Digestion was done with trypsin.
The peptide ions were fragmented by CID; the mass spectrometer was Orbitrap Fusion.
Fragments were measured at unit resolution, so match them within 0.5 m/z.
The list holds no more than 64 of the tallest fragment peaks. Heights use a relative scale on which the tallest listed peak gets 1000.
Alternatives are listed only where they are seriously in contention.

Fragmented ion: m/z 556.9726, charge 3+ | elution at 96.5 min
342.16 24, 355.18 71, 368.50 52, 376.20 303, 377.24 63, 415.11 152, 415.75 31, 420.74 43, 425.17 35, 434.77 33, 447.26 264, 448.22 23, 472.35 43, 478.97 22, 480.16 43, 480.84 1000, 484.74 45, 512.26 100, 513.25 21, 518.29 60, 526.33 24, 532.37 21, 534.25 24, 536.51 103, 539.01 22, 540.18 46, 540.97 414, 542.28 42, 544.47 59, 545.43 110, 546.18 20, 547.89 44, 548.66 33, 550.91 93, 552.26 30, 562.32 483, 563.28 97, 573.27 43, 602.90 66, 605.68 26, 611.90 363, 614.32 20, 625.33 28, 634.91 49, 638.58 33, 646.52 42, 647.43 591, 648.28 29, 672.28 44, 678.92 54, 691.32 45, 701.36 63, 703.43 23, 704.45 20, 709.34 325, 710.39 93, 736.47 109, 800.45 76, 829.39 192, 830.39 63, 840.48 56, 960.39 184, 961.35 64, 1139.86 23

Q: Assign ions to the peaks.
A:
  376.20 y_1 +K[+229.1629]
  447.26 y_2 +A
  562.32 y_3 +D
  709.34 y_4 +F
  355.18 y_4²⁺
  840.48 y_5 +M
  420.74 y_5²⁺
  484.74 y_6²⁺ +Q
  573.27 b_3 +[+229.1629]-ELT
  701.36 b_4 +Q
  829.39 b_5 +Q
  415.11 b_5²⁺
  960.39 b_6 +M
  480.84 b_6²⁺
  611.90 b_8²⁺ +FD
  647.43 b_9²⁺ +A
  691.32 y_4-H2O
  545.43 b_7-H2O²⁺ or a_3
  550.91 precursor-H2O³⁺
  377.24 y_1+i
  448.22 y_2+i
  563.28 y_3+i
  710.39 y_4+i
  830.39 b_5+i
  961.35 b_6+i

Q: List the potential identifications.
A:
  [+229.1629]-ELTQQMFDAK[+229.1629] | 99%

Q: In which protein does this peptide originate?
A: Tubulin beta-3 chain (TUBB3, Q13509), residues 288 to 297; number of other genes with the same peptide: 4.

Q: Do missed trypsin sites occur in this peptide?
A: Count: 0.